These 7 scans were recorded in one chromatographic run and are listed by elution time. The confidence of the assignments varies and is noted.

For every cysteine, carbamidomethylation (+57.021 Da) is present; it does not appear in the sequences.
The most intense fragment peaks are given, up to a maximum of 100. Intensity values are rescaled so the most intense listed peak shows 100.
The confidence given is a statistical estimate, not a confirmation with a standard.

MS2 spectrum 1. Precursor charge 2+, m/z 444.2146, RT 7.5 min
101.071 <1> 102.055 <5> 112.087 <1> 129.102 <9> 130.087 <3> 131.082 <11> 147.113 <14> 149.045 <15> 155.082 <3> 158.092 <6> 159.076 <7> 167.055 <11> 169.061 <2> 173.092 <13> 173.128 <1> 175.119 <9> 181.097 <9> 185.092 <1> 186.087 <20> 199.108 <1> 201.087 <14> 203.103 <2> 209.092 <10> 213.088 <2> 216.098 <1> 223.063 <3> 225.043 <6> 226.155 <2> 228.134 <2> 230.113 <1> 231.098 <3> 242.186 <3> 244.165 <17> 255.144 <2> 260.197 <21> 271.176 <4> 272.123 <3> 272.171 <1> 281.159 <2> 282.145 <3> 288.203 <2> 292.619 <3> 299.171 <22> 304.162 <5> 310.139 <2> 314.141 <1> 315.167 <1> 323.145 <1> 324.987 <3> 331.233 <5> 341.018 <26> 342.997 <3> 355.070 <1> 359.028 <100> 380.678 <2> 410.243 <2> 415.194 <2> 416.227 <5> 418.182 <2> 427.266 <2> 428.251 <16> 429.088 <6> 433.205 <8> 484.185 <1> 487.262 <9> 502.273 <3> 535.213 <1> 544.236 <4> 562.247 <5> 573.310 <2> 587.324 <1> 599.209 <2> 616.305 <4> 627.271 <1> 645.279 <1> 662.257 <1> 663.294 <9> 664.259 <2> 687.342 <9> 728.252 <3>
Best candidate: AEAEAGSPR
Conf.: 90%
PTMs: none
Bonds covered: 6 of 8
Protein: Epiplakin (EPPK1, P58107)
Protein's organism: Homo sapiens
Neutral mass: 886.415 Da
Assignments:
| m/z | ion |
|---|---|
| 175.12 | y1 |
| 272.17 | y2 |
| 416.23 | y4 |
| 487.26 | y5 |
| 616.31 | y6 |
| 687.34 | y7 |
| 201.09 | b2 |
| 272.12 | b3 |
| 158.09 | y1-NH3 |
| 255.14 | y2-NH3 |
| 173.09 | a2 |
| 102.06 | imm(E) |
| 112.09 | imm(R-NH3) |

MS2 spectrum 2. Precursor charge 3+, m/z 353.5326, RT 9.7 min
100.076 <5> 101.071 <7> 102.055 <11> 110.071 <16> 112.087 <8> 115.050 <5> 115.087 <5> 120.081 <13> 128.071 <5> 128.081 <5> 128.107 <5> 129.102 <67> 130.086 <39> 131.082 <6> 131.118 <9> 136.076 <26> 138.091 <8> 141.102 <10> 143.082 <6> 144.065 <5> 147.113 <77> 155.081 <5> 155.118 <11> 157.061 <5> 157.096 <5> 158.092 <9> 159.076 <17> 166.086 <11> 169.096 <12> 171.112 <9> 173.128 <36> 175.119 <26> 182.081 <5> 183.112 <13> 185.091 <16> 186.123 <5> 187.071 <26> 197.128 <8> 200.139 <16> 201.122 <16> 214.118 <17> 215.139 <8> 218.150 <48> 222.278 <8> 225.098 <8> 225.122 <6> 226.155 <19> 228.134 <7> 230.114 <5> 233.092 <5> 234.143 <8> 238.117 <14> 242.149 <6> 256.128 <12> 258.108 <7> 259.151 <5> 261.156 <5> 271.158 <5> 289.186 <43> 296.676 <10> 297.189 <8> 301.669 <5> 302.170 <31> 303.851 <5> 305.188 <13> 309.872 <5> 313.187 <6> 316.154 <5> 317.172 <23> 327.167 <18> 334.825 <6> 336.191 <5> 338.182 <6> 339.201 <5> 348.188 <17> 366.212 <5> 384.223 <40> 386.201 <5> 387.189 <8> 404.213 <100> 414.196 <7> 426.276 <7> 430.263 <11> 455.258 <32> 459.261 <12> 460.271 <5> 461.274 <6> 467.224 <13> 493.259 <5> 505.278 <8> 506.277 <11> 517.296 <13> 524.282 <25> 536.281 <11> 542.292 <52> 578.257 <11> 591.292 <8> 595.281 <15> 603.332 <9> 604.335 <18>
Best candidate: KPSAASIDAAK
Conf.: 99%
PTMs: none
Bonds covered: 9 of 10
Protein: Streptavidin (P22629)
Protein's organism: Streptomyces avidinii
Neutral mass: 1057.576 Da
Assignments:
| m/z | ion |
|---|---|
| 147.11 | y1 |
| 218.15 | y2 |
| 289.19 | y3 |
| 404.21 | y4 |
| 517.30 | y5 |
| 259.15 | y5^2 |
| 604.34 | y6 |
| 338.18 | y7^2 |
| 226.16 | b2 |
| 313.19 | b3 |
| 157.10 | b3^2 |
| 384.22 | b4 |
| 455.26 | b5 |
| 228.13 | b5^2 |
| 542.29 | b6 |
| 129.10 | y1-H2O |
| 130.09 | y1-NH3 |
| 200.14 | y2-H2O |
| 201.12 | y2-NH3 |
| 386.20 | y4-H2O |
| 387.19 | y4-NH3 |
| 366.21 | b4-H2O |
| 524.28 | b6-H2O |
| 230.11 | int(SAA) |
| 238.12 | int(PSA-H2O) |
| 256.13 | int(PSA) |
| 258.11 | int(DAA) |
| 327.17 | int(PSAA) |
| 414.20 | int(PSAAS) |

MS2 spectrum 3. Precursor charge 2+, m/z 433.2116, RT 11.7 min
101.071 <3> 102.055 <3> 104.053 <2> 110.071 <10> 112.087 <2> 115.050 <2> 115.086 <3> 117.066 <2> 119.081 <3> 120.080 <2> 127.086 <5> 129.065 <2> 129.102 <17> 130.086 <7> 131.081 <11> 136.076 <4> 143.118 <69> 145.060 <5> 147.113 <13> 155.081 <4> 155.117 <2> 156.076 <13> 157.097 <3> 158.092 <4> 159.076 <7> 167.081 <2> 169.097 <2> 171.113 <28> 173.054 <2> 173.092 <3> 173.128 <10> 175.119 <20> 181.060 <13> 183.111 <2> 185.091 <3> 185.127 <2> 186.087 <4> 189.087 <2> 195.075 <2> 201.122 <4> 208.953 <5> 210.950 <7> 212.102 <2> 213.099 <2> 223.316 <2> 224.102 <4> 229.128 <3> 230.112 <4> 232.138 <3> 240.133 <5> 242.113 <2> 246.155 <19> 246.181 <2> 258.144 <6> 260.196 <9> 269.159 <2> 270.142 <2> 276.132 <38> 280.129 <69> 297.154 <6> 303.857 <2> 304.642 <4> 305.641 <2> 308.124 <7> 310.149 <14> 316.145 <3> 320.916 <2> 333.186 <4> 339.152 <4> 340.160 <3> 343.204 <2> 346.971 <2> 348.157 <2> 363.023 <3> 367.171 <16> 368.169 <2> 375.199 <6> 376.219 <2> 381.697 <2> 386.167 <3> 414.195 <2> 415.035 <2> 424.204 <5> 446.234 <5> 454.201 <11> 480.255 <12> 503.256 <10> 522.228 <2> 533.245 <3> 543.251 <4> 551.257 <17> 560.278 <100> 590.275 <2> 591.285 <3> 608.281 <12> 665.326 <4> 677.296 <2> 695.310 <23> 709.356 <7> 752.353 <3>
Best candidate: GLSGPSGPGH
Conf.: 99%
PTMs: none
Bonds covered: 8 of 9
Protein: Scaffold attachment factor B2 (SAFB2, Q14151)
Protein's organism: Homo sapiens
Neutral mass: 864.409 Da
Assignments:
| m/z | ion |
|---|---|
| 156.08 | y1 |
| 213.10 | y2 |
| 310.15 | y3 |
| 367.17 | y4 |
| 454.20 | y5 |
| 551.26 | y6 |
| 276.13 | y6^2 |
| 608.28 | y7 |
| 304.64 | y7^2 |
| 695.31 | y8 |
| 348.16 | y8^2 |
| 171.11 | b2 |
| 258.14 | b3 |
| 533.25 | y6-H2O |
| 590.28 | y7-H2O |
| 677.30 | y8-H2O |
| 339.15 | y8-H2O^2 |
| 240.13 | b3-H2O |
| 297.15 | b4-H2O |
| 143.12 | a2 |
| 424.20 | p-H2O^2 |
| 212.10 | int(GPG) |
| 224.10 | int(SGP-H2O) |
| 242.11 | int(SGP) |
| 110.07 | imm(H) |

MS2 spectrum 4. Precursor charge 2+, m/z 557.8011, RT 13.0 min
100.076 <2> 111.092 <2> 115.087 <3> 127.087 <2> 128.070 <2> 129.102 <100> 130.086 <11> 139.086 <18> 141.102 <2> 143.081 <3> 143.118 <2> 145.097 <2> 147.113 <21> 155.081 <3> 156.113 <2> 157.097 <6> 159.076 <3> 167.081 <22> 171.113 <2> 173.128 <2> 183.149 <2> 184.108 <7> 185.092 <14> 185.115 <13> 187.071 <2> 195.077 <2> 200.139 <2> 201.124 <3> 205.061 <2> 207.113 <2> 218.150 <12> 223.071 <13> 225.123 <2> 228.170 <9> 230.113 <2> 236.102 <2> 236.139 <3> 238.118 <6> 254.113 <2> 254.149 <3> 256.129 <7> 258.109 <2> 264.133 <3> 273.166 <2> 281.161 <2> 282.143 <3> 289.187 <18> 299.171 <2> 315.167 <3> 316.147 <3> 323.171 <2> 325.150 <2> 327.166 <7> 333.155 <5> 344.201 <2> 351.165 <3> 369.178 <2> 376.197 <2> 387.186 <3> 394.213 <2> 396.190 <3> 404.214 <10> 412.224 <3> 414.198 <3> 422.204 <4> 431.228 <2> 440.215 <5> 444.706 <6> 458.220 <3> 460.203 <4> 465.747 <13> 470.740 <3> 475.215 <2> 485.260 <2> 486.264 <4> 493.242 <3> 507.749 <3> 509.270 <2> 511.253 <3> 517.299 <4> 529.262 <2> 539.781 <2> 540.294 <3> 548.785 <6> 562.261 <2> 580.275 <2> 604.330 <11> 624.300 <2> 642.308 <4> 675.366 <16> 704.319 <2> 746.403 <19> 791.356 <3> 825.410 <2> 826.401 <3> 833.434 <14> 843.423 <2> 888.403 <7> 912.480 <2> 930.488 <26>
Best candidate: VGPKQAEDAAK picked at isotope +1
Conf.: 99%
PTMs: none
Bonds covered: 6 of 10
Protein: SUMO-activating enzyme subunit 2 (UBA2, Q9UBT2)
Protein's organism: Homo sapiens
Neutral mass: 1113.588 Da (M+1 peak)
Assignments:
| m/z | ion |
|---|---|
| 147.11 | y1 |
| 218.15 | y2 |
| 289.19 | y3 |
| 404.21 | y4 |
| 157.10 | b2 |
| 254.15 | b3 |
| 825.41 | b8 |
| 130.09 | y1-NH3 |
| 200.14 | y2-H2O |
| 201.12 | y2-NH3 |
| 387.19 | y4-NH3 |
| 843.42 | y8-NH3 |
| 470.74 | y9-NH3^2 |
| 139.09 | b2-H2O |
| 236.14 | b3-H2O |
| 440.22 | b9-NH3^2 |
| 129.10 | a2 |
| 548.79 | p-NH3^2 |
| 258.11 | int(DAA) |

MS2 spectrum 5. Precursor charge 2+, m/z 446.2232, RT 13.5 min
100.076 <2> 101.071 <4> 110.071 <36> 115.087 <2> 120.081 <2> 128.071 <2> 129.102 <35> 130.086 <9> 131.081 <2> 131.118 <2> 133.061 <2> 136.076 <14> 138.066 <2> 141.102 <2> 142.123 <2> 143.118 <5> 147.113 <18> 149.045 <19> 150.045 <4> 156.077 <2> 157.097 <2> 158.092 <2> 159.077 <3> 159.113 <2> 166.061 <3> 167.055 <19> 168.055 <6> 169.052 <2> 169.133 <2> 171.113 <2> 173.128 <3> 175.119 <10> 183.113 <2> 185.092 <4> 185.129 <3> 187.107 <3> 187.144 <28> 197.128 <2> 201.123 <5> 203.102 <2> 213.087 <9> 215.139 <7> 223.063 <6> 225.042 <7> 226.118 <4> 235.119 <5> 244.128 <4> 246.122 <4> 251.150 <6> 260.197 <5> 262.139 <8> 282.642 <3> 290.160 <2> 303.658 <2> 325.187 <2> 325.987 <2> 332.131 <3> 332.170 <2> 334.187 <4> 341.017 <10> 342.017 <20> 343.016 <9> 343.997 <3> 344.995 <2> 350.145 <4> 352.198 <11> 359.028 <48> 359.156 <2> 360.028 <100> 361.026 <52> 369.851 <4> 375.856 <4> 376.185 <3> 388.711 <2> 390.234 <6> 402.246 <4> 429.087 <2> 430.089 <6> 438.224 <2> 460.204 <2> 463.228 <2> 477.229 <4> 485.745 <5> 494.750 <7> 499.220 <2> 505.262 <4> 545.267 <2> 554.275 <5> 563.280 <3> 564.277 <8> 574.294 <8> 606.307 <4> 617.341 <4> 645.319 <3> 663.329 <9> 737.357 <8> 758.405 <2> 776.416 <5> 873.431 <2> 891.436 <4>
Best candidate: DLGTDKDK
Conf.: 90%
PTMs: none
Bonds covered: 7 of 7
Protein: L-lactate dehydrogenase A chain (LDHA, P00338)
Protein's organism: Homo sapiens
Neutral mass: 890.432 Da
Assignments:
| m/z | ion |
|---|---|
| 147.11 | y1 |
| 262.14 | y2 |
| 390.23 | y3 |
| 505.26 | y4 |
| 606.31 | y5 |
| 303.66 | y5^2 |
| 663.33 | y6 |
| 332.17 | y6^2 |
| 776.42 | y7 |
| 388.71 | y7^2 |
| 129.10 | y1-H2O |
| 130.09 | y1-NH3 |
| 244.13 | y2-H2O |
| 645.32 | y6-H2O |
| 758.41 | y7-H2O |
| 201.12 | a2 |
| 891.44 | p |

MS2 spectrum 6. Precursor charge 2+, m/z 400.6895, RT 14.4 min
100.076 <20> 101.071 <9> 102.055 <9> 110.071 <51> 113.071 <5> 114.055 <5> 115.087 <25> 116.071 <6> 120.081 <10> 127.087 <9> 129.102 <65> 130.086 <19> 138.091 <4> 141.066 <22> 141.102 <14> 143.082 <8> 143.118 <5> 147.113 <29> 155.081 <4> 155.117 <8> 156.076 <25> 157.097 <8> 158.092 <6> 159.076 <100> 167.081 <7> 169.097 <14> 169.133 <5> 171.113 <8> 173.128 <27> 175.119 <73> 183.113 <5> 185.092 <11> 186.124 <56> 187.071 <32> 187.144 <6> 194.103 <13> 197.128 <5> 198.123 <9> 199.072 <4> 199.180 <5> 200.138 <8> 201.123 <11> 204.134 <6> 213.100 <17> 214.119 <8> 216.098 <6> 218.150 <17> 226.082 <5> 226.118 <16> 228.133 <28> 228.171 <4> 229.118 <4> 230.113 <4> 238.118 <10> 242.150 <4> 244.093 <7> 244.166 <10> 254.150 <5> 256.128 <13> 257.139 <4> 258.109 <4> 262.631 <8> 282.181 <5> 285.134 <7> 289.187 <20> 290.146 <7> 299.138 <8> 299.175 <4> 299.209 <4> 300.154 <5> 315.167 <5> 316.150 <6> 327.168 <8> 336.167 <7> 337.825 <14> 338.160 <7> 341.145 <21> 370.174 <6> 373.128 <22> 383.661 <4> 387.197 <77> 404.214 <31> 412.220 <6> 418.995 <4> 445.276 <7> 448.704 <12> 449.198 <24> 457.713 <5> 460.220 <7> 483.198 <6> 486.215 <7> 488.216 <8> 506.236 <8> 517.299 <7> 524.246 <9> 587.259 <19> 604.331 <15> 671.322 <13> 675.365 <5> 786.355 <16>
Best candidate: NVTLCGH
Conf.: 60%
Neutral mass: 799.364 Da
Assignments:
| m/z | ion |
|---|---|
| 156.08 | y1 |
| 213.10 | y2 |
| 373.13 | y3 |
| 486.22 | y4 |
| 587.26 | y5 |
| 214.12 | b2 |
| 315.17 | b3 |
| 186.12 | a2 |
| 110.07 | imm(H) |

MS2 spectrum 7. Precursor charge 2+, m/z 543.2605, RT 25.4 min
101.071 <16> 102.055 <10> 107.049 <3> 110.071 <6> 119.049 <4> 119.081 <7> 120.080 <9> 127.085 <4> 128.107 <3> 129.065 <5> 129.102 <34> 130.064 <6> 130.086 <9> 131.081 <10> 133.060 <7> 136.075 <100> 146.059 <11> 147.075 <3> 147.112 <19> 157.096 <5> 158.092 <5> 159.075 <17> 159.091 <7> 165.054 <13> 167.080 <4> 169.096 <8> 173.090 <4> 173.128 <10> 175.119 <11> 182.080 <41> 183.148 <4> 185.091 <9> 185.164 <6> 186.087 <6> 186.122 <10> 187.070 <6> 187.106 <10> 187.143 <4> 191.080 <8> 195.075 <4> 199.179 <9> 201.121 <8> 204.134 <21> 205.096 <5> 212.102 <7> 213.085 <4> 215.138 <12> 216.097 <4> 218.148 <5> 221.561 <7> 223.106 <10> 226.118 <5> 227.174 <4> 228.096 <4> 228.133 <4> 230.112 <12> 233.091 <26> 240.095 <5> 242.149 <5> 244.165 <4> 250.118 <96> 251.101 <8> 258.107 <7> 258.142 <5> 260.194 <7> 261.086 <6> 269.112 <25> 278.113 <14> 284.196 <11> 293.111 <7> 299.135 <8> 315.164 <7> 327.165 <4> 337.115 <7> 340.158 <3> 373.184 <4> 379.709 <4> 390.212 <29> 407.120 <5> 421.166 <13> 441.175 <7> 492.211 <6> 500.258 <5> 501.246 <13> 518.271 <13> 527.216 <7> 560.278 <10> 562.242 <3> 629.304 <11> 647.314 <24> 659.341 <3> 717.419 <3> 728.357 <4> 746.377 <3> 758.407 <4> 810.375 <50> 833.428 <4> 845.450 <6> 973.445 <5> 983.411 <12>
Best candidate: TQSSASLAASY
Conf.: 85%
PTMs: none
Bonds covered: 4 of 10
Protein: RNA-binding protein 14 (RBM14, Q96PK6)
Protein's organism: Homo sapiens
Neutral mass: 1084.506 Da
Assignments:
| m/z | ion |
|---|---|
| 182.08 | y1 |
| 269.11 | y2 |
| 230.11 | b2 |
| 562.24 | b6 |
| 251.10 | y2-H2O |
| 212.10 | b2-H2O |
| 213.09 | b2-NH3 |
| 299.14 | b3-H2O |
| 728.36 | b8-H2O |
| 101.07 | imm(Q) |
| 136.08 | imm(Y) |

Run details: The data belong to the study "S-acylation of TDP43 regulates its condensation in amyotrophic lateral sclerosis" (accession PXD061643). In terms of species, the sample is from Homo sapiens. Protease: trypsin. Spectra were recorded on Q Exactive using HCD fragmentation.